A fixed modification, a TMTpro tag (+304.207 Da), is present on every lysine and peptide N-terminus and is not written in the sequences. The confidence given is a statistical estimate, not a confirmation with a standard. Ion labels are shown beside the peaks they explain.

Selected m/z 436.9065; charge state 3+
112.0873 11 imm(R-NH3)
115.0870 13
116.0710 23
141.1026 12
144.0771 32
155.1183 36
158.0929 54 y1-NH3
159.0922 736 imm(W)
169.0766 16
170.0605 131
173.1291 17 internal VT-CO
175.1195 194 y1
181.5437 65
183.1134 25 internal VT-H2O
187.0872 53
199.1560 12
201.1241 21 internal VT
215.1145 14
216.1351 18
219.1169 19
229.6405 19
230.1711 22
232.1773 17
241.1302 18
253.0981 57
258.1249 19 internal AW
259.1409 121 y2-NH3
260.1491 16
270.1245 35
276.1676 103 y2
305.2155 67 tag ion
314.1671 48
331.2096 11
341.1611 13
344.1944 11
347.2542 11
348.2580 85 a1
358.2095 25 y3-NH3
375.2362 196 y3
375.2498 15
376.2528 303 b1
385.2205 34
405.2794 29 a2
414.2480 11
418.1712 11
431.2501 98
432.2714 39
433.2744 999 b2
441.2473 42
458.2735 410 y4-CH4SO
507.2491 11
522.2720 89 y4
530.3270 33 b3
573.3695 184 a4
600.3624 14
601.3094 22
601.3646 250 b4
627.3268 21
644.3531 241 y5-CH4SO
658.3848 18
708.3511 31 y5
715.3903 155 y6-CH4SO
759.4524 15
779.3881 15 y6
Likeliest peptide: AGPAWM[Oxidation]VTR
Estimated probability: 0.99
Modified residues: oxidation on M6
Formula: C52[13C]7H94N14[15N]2O15S
Error: -0.3 ppm
Matched intensity: 80%
Cleavages seen: 8 of 8
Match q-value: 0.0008
Source protein: Microtubule-associated protein 6 (Map6, Q7TSJ2)
Precursor neutral mass: 1307.698 Da
Stretches of unproven order: none

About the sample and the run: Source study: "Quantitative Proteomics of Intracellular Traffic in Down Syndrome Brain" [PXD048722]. Sample: Mus musculus. The study asks whether chronic fluoxetine treatment in young adulthood changes the synaptic proteome of the cerebral cortex in the Ts65Dn Down syndrome mouse model compared with euploid littermates. Male trisomic and euploid mice received fluoxetine or water from 28 to 88 days of age (4 per group), and synaptic fractions were compared by multiplexed quantitative proteomics. The sample: strain: Ts65Dn x B6C3F1 offspring; material: cerebral cortex synaptic fraction; extract: Triton-insoluble synaptic fraction. Proteins were cut into peptides with trypsin. Spectra were acquired on Orbitrap Fusion.